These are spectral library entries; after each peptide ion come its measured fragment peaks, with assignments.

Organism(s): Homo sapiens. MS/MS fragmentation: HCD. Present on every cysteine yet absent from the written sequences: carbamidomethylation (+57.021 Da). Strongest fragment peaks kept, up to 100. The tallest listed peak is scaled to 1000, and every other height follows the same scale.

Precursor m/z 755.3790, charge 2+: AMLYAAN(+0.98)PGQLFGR
127.087 ... 137
129.102 ... 43
136.076 ... 73 "immonium Y"
141.102 ... 85
147.113 ... 65
157.652 ... 41
164.936 ... 42
167.505 ... 46
169.097 ... 110
175.090 ... 96 "a2"
175.119 ... 68 "y1"
199.181 ... 122
203.085 ... 401 "b2"
212.103 ... 62
222.808 ... 49
227.175 ... 62
232.141 ... 130 "y2"
235.109 ... 57 "internal YA"
238.118 ... 56
239.094 ... 73
249.160 ... 72 "internal LY-CO"
262.140 ... 63
277.154 ... 65 "internal LY"
284.126 ... 95 "internal AN(+0.98)P"
294.952 ... 122
295.102 ... 80
302.134 ... 120
307.144 ... 58
310.177 ... 61
316.171 ... 433 "b3"
346.958 ... 242
355.196 ... 113
359.290 ... 63
379.208 ... 128 "y3"
401.203 ... 73
445.241 ... 75
457.247 ... 66
458.012 ... 73
459.256 ... 57
474.216 ... 182
479.235 ... 87 "b4"
492.291 ... 219 "y4"
540.856 ... 67
550.267 ... 93 "b5"
556.011 ... 60
561.248 ... 91
621.310 ... 126 "b6"
677.374 ... 100 "y6"
718.330 ... 82 "b7-H2O"
768.431 ... 105
774.426 ... 928 "y7"
775.418 ... 1000
780.394 ... 93
885.434 ... 230
889.458 ... 268 "y8"
948.964 ... 68
960.490 ... 583 "y9"
979.499 ... 73
1031.539 ... 582 "y10"
1032.528 ... 276
1179.572 ... 75
1194.597 ... 95 "y11"
1397.409 ... 85
1438.296 ... 89
1544.424 ... 86
Confidence in the match: near certain

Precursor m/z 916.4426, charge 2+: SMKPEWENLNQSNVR
121.933 ... 14
129.102 ... 1000
143.082 ... 62
144.081 ... 23
147.113 ... 21
159.092 ... 40 "immonium W"
159.566 ... 18
171.092 ... 18
175.119 ... 74 "y1"
191.085 ... 87 "a2"
199.108 ... 41 "internal PE-CO"
201.123 ... 12
224.243 ... 11
226.155 ... 27 "internal KP"
227.103 ... 138 "internal PE"
229.155 ... 13
243.134 ... 18
244.166 ... 27
249.087 ... 12
260.142 ... 55 "internal MK"
274.187 ... 18 "y2"
281.793 ... 12
308.096 ... 12
316.130 ... 17 "internal EW"
337.186 ... 22 "internal KPE-H2O"
337.770 ... 12
347.482 ... 12
355.197 ... 24 "internal KPE"
359.265 ... 27
372.179 ... 12
384.166 ... 24
385.188 ... 22
388.229 ... 37 "y3"
413.183 ... 45 "internal PEW"
424.451 ... 12
429.245 ... 18
444.225 ... 23 "b4"
445.192 ... 50
452.053 ... 12
467.201 ... 30
475.261 ... 81 "y4"
530.279 ... 22
540.262 ... 16
541.277 ... 12 "internal KPEW"
542.225 ... 74 "internal PEWE"
555.312 ... 18
558.277 ... 54
573.269 ... 25 "b5"
603.318 ... 27 "y5"
608.854 ... 13
611.246 ... 20
612.791 ... 12
620.815 ... 12
621.793 ... 28 "y10-NH3²⁺"
630.312 ... 20 "y10²⁺"
639.242 ... 16
639.513 ... 12
653.349 ... 18
656.264 ... 23 "internal PEWEN"
671.358 ... 31
717.364 ... 116 "y6"
722.275 ... 13
725.341 ... 19
734.843 ... 41 "y12-NH3²⁺"
743.358 ... 71 "y12²⁺"
769.347 ... 22 "internal PEWENL"
776.465 ... 12
798.397 ... 13 "y13-H2O²⁺"
798.885 ... 25 "y13-NH3²⁺"
807.404 ... 105 "y13²⁺"
830.448 ... 62 "y7"
832.572 ... 13
883.379 ... 20
887.138 ... 12
897.526 ... 24
898.483 ... 20
927.459 ... 18 "y8-NH3"
944.492 ... 132 "y8"
1056.497 ... 13 "y9-NH3"
1073.534 ... 208 "y9"
1084.499 ... 12
1095.181 ... 14
1109.309 ... 13
1118.198 ... 13
1145.024 ... 13
1233.557 ... 80
1242.578 ... 24 "y10-NH3"
1259.614 ... 222 "y10"
1294.089 ... 13
1388.653 ... 106 "y11"
1467.673 ... 32
1468.678 ... 48 "y12-NH3"
1469.651 ... 30
1485.708 ... 736 "y12"
1485.862 ... 43
1485.946 ... 39
1614.768 ... 20
1641.032 ... 17
1681.815 ... 17
1738.897 ... 19
Confidence in the match: near certain

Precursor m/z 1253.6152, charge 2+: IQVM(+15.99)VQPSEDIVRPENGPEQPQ
118.292 ... 40
120.927 ... 43
125.523 ... 41
127.288 ... 42
132.497 ... 45
137.296 ... 42
147.076 ... 98 "y1"
159.923 ... 41
166.086 ... 116
172.353 ... 39
177.174 ... 42
180.208 ... 48
186.536 ... 42
217.911 ... 42
221.910 ... 45
223.492 ... 39
242.149 ... 382 "b2"
244.129 ... 566 "y2"
247.111 ... 296 "internal VM(+15.99)"
249.564 ... 42
276.073 ... 44
293.002 ... 46
313.076 ... 39
318.186 ... 68
338.656 ... 45
341.219 ... 299 "b3"
346.178 ... 98 "internal VM(+15.99)V"
348.982 ... 44
349.785 ... 45
358.142 ... 149
375.169 ... 245 "internal QVM(+15.99)"
389.185 ... 45
403.162 ... 76
405.259 ... 44
412.182 ... 64 "internal GPEQ"
416.023 ... 45
429.214 ... 49
432.696 ... 48
457.211 ... 51
461.411 ... 48
474.237 ... 201 "internal QVM(+15.99)V"
488.251 ... 377 "b4"
521.273 ... 52
534.256 ... 43
540.350 ... 71
567.475 ... 50
587.323 ... 192 "b5"
599.284 ... 47
604.345 ... 98
651.646 ... 67
657.049 ... 44
663.185 ... 44
715.375 ... 94 "b6"
735.213 ... 47
736.079 ... 44
736.792 ... 50
752.311 ... 89 "y7-NH3"
964.061 ... 52
995.431 ... 50 "y9"
1019.363 ... 54
1026.463 ... 44
1064.279 ... 48
1075.915 ... 58
1120.411 ... 50
1151.522 ... 121 "y10"
1188.556 ... 52 "y21-NH3²⁺"
1250.594 ... 95 "y11"
1363.670 ... 124 "y12"
1549.693 ... 142
1569.474 ... 90
1585.371 ... 51
1628.763 ... 51
1694.758 ... 98
1721.010 ... 52
1742.180 ... 64
1774.783 ... 85
1775.122 ... 50
1791.844 ... 1000 "y16"
1793.043 ... 81
1902.828 ... 183
1920.891 ... 172
1966.674 ... 54
Confidence in the match: near certain

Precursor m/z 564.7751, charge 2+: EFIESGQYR
110.072 ... 11
115.088 ... 14
120.082 ... 88 "immonium F"
129.103 ... 28
130.087 ... 10
136.077 ... 32 "immonium Y"
147.114 ... 39
171.078 ... 10
173.130 ... 47
175.120 ... 87 "y1"
186.092 ... 35
198.125 ... 16
199.072 ... 13
201.124 ... 32
204.103 ... 15
211.145 ... 12
215.140 ... 72 "internal IE-CO"
218.152 ... 27
226.120 ... 106
231.115 ... 198
233.167 ... 39
243.113 ... 11
243.136 ... 125 "internal IE"
249.125 ... 471 "a2"
259.110 ... 121 "b2-H2O"
273.122 ... 25 "internal SGQ"
277.120 ... 328 "b2"
297.158 ... 33
321.157 ... 33 "y2-NH3"
338.184 ... 70 "y2"
344.199 ... 89
372.194 ... 118 "b3-H2O"
384.152 ... 15
390.206 ... 32 "b3"
405.609 ... 12
406.739 ... 13
417.712 ... 12 "y7-H2O²⁺"
455.758 ... 66
464.270 ... 413
466.242 ... 16 "y3"
501.240 ... 12 "b4-H2O"
506.242 ... 26 "y4-NH3"
519.248 ... 10 "b4"
523.266 ... 275 "y4"
532.313 ... 39
592.290 ... 14 "y5-H2O"
593.278 ... 28 "y5-NH3"
610.299 ... 837 "y5"
631.383 ... 41
702.418 ... 186
721.333 ... 169 "y6-H2O"
739.343 ... 1000 "y6"
741.336 ... 13
813.452 ... 33
830.482 ... 68
852.428 ... 494 "y7"
927.532 ... 82
Confidence in the match: near certain

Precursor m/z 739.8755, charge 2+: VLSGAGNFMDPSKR
129.103 ... 62
136.077 ... 41
145.062 ... 15 "internal SG"
175.119 ... 120 "y1"
185.166 ... 430 "a2"
201.124 ... 16 "internal LS"
213.160 ... 222 "b2"
216.098 ... 48 "internal SGA"
216.134 ... 11 "internal SK"
218.151 ... 11
239.175 ... 10
243.110 ... 11 "internal AGN"
258.145 ... 15 "internal LSG"
273.120 ... 26 "internal SGAG"
287.173 ... 23
300.193 ... 34 "b3"
301.190 ... 12
303.214 ... 11 "y2"
308.126 ... 55
313.187 ... 37 "internal PSK"
315.168 ... 62
329.184 ... 47 "internal LSGA"
331.199 ... 39
339.205 ... 12 "b4-H2O"
357.212 ... 13 "b4"
369.151 ... 12
370.136 ... 27
372.191 ... 12
379.162 ... 50
383.233 ... 12
387.160 ... 12
390.248 ... 12 "y3"
400.256 ... 42 "a5"
428.253 ... 39 "b5"
430.234 ... 15
446.232 ... 10
464.253 ... 10
470.276 ... 39 "y4-NH3"
483.225 ... 10
487.301 ... 1000 "y4"
489.211 ... 12
517.206 ... 37
526.256 ... 81 "y9²⁺"
553.265 ... 13 "y10-NH3²⁺"
561.774 ... 46 "y10²⁺"
581.771 ... 12 "y11-NH3²⁺"
582.288 ... 13 "b7-NH3"
590.285 ... 143 "y11²⁺"
602.328 ... 122 "y5"
624.797 ... 62 "y12-H2O²⁺"
625.294 ... 83 "y12-H2O²⁺+i"
633.800 ... 546 "y12²⁺"
674.344 ... 12
681.831 ... 39 "y13-NH3²⁺"
690.343 ... 147 "y13²⁺"
722.354 ... 12
722.858 ... 14
729.364 ... 33 "b8-NH3"
730.872 ... 82 "precursor-H2O²⁺"
731.371 ... 120 "precursor-NH3²⁺"
733.369 ... 184 "y6"
746.389 ... 31 "b8"
763.273 ... 15
780.296 ... 57
789.376 ... 16
860.418 ... 71
880.436 ... 201 "y7"
959.526 ... 12
970.470 ... 13
975.441 ... 27
977.456 ... 12 "y8-NH3"
988.476 ... 104
992.451 ... 60 "b10"
994.478 ... 123 "y8"
996.463 ... 11
1033.522 ... 12
1034.474 ... 45 "y9-NH3"
1051.500 ... 323 "y9"
1101.563 ... 29
1102.548 ... 13
1122.547 ... 64 "y10"
1148.559 ... 62
1179.559 ... 158 "y11"
1215.594 ... 11
1231.563 ... 11
1248.576 ... 15 "y12-H2O"
1249.561 ... 53 "y12-NH3"
1251.603 ... 12
1266.595 ... 518 "y12"
1379.680 ... 13 "y13"
Confidence in the match: near certain